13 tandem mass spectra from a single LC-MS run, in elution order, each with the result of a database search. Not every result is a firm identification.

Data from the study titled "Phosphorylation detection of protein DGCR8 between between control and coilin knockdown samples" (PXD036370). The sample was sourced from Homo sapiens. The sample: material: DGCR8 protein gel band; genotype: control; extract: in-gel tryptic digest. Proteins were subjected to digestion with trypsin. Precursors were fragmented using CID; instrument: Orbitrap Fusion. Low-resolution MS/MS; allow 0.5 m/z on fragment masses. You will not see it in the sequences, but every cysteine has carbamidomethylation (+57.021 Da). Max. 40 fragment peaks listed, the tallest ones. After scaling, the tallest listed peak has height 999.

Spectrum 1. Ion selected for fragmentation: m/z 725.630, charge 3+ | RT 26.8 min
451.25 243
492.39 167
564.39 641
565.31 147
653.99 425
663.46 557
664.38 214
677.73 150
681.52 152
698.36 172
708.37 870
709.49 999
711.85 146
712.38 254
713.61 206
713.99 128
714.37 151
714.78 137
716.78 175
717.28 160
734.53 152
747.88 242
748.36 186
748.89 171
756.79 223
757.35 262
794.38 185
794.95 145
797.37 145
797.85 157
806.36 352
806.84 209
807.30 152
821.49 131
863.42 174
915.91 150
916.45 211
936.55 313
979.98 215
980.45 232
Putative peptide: unassigned
Measured neutral mass: 2173.868 Da

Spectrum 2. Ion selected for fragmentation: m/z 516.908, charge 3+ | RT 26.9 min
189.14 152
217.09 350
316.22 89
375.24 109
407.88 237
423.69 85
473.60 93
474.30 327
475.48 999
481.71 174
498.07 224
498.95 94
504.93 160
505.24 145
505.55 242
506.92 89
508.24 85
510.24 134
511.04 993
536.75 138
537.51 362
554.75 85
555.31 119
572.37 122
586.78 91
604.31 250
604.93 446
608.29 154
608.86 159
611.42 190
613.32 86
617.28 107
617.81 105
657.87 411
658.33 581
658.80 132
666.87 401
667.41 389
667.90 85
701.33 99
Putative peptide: none found
Measured neutral mass: 1547.702 Da

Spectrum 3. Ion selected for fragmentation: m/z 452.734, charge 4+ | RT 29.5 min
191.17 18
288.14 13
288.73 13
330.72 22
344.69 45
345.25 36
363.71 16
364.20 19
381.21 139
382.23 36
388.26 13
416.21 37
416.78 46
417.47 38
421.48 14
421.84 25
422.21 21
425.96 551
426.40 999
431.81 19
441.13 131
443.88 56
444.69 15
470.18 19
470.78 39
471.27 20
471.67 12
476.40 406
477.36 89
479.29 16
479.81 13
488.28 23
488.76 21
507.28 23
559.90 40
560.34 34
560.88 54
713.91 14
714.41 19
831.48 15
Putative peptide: KHDPPLSSIPCLH[+15.9949]YK - about even, 45%; or KHDPPLSSIP[+15.9949]CLHYK - less likely, 30%; or something else - less likely, 25%
Measured neutral mass: 1806.907 Da
Assignments (best match): 344.69 (b6^2+), 381.21 (b3), 382.23 (b3 13C), 417.47 (y6^2+), 488.28 (b9^2+)

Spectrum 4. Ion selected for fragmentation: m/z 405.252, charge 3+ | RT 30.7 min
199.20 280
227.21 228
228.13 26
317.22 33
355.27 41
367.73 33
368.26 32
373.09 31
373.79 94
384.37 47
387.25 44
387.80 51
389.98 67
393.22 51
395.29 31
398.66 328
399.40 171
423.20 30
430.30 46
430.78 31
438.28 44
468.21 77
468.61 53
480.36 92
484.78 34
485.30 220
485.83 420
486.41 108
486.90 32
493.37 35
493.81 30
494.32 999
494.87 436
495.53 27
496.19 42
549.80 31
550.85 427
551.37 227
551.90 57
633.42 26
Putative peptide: ILQLLH[+15.9949]PHVK - about even, 45%; or ILQLLHPH[+15.9949]VK - less likely, 25%; or something else - less likely, 30%
Measured neutral mass: 1212.734 Da
Assignments (best match): 199.20 (a2), 227.21 (b2), 317.22 (y5^2+), 355.27 (b3), 373.79 (y6^2+), 399.40 (prec-H2O^3+), 430.30 (y7^2+), 480.36 (y4), 484.78 (b8^2+), 494.32 (y8^2+), 550.85 (y9^2+), 633.42 (y5)

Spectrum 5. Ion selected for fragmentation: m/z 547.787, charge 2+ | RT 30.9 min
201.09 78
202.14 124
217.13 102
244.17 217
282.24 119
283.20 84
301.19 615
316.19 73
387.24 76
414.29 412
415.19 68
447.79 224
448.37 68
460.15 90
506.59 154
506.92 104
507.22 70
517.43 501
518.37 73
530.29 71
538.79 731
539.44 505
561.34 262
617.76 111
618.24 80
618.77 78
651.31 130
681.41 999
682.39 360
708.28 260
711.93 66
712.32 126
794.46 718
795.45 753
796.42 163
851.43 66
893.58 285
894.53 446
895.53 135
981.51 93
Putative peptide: NSVLPM[+15.9949]VYR - about even, 40%; or something else - about even, 60%
Measured neutral mass: 1093.559 Da
Assignments: 202.14 (b2), 301.19 (b3), 414.29 (b4), 415.19 (b4 13C), 538.79 (prec-H2O^2+), 681.41 (y5), 682.39 (y5 13C), 794.46 (y6), 893.58 (y7)

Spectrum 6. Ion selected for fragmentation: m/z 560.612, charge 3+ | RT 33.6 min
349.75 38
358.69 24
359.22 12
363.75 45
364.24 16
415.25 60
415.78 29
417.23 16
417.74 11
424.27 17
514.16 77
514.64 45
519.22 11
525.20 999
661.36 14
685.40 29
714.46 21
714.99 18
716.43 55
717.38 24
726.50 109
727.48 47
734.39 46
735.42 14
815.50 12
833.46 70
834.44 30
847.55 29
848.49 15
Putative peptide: HDPPLSSIPCLH[+15.9949]YK - less likely, 30%; or HDPPLSSIP[+15.9949]CLHYK - less likely, 10%; or something else - about even, 60%
Measured neutral mass: 1678.814 Da
Assignments (best match): 415.25 (b8-H2O^2+), 714.46 (y12^2+), 716.43 (b7-H2O), 717.38 (b7-H2O 13C), 734.39 (b7), 735.42 (b7 13C), 833.46 (y6), 834.44 (y6 13C), 847.55 (b8), 848.49 (b8 13C)

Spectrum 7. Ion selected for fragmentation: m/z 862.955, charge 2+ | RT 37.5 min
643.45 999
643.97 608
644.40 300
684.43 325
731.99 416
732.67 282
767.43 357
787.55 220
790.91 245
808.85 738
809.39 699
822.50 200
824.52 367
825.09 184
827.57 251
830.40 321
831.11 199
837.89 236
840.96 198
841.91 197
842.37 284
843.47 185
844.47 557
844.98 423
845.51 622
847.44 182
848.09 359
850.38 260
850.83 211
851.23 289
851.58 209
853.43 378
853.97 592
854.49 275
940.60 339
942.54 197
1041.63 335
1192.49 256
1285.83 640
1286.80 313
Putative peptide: no confident match
Measured neutral mass: 1723.895 Da

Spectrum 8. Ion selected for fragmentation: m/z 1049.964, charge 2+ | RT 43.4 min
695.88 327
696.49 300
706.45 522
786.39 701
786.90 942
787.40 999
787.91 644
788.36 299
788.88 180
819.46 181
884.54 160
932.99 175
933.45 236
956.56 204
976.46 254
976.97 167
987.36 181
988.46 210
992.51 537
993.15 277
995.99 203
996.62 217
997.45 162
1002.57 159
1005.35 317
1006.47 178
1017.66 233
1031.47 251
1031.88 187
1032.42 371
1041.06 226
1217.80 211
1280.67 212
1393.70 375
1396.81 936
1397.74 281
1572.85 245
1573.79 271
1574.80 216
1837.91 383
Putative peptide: none found
Measured neutral mass: 2097.913 Da

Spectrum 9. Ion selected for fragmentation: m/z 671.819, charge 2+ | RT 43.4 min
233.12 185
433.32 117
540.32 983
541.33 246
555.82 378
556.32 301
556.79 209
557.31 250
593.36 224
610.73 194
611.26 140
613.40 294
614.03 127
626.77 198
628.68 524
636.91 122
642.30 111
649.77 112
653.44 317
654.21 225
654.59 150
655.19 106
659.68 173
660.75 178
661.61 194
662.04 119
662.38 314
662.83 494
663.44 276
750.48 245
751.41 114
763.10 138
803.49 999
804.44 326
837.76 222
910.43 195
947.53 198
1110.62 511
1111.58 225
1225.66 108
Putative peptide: AQPGGEPLCTVDV - almost certain, 99%
PTMs: only the fixed ones
Calculated mass: 1341.6235 Da
Protein match: Microprocessor complex subunit DGCR8 (DGCR8, Q8WYQ5)
Measured neutral mass: 1341.623 Da
Residues the ladder does not order: A1-E6, P7-L8, T10-V11
Assignments: 233.12 (y2), 433.32 (y4), 540.32 (b6), 541.33 (b6 13C), 593.36 (y5), 662.83 (prec-H2O^2+), 750.48 (b8), 751.41 (b8 13C), 803.49 (y7), 804.44 (y7 13C), 910.43 (b9), 1110.62 (b11), 1111.58 (b11 13C), 1225.66 (b12)

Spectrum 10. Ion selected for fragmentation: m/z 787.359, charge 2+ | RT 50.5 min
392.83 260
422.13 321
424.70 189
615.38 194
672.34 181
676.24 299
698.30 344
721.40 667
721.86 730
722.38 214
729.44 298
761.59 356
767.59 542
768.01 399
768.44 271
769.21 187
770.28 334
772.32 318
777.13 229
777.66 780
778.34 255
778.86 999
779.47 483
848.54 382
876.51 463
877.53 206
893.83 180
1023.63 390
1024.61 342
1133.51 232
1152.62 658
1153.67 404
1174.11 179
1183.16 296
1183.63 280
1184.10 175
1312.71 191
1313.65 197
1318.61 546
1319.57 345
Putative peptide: VRPVYNFFECEN - almost certain, 99%
PTMs: only the fixed ones
Calculated mass: 1572.7031 Da
Protein match: Microprocessor complex subunit DGCR8 (DGCR8, Q8WYQ5)
Measured neutral mass: 1572.703 Da
Residues the ladder does not order: V1-R2, P3-Y5
Assignments: 422.13 (y3), 615.38 (b5), 698.30 (y5), 721.40 (b11^2+), 729.44 (b6), 778.34 (prec-H2O^2+), 876.51 (b7), 877.53 (b7 13C), 1023.63 (b8), 1152.62 (b9), 1153.67 (b9 13C), 1312.71 (b10), 1313.65 (b10 13C), 1318.61 (y10), 1319.57 (y10 13C)

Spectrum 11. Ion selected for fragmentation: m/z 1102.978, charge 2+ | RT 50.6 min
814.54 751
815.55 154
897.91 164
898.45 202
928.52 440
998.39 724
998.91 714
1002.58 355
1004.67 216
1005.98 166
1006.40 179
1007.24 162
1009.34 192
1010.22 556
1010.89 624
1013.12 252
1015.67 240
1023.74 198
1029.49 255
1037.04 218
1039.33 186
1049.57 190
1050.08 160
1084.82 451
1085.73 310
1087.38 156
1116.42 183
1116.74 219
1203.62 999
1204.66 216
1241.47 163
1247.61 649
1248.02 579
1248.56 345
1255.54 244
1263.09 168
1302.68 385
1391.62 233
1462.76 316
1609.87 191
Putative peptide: IM[+31.9898]GFDFCVSSTNPSEQEPK - less likely, 35%; or something else - more likely than not, 65%
Measured neutral mass: 2203.941 Da
Assignments: 814.54 (y7), 815.55 (y7 13C), 928.52 (y8), 1002.58 (b8), 1029.49 (y9), 1116.74 (y10), 1203.62 (y11), 1204.66 (y11 13C), 1302.68 (y12), 1391.62 (b12), 1462.76 (y13), 1609.87 (y14)

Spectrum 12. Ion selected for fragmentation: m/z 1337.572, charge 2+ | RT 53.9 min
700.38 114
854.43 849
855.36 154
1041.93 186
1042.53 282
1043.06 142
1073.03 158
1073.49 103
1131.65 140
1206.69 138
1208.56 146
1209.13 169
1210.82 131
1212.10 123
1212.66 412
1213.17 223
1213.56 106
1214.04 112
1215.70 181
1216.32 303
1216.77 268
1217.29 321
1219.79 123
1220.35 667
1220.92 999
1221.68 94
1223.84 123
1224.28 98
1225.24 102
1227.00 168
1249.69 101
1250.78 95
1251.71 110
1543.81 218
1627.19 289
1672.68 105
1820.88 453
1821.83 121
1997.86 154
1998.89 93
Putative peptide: SAELEFPLDEPDSM[+15.9949]GADPGPPDEKD - highly likely, 90%
PTMs: oxidation on M14
Calculated mass: 2673.1276 Da
Protein match: Microprocessor complex subunit DGCR8 (DGCR8, Q8WYQ5)
Measured neutral mass: 2673.129 Da
Residues the ladder does not order: S1-E5, P7-D9, P11-D17, P18-G19, P20-D25
Assignments: 700.38 (y6), 854.43 (y8), 855.36 (y8 13C), 1073.03 (y20^2+), 1131.65 (b10), 1210.82 (b11-H2O), 1249.69 (y23-H2O^2+), 1543.81 (y15), 1672.68 (y16), 1820.88 (b17), 1821.83 (b17 13C), 1997.86 (y19), 1998.89 (y19 13C)

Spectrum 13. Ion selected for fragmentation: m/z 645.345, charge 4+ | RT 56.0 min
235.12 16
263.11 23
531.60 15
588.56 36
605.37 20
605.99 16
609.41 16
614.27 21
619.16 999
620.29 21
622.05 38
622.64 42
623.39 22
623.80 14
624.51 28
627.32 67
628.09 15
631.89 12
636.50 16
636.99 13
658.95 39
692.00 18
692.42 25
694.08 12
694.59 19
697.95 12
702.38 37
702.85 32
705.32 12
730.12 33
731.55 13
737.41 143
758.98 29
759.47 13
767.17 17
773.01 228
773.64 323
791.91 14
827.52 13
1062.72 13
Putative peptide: VYELTSKAGLLSPYQILH[+15.9949]ECLK - less likely, 25%; or VYELTSKAGLLSP[+15.9949]YQILHECLK - less likely, 10%; or something else - more likely than not, 65%
Measured neutral mass: 2577.351 Da
Assignments (best match): 263.11 (b2), 588.56 (b11^2+), 658.95 (y10^2+), 702.85 (y11^2+), 758.98 (y12^2+), 773.01 (y20^3+), 773.64 (b20^3+)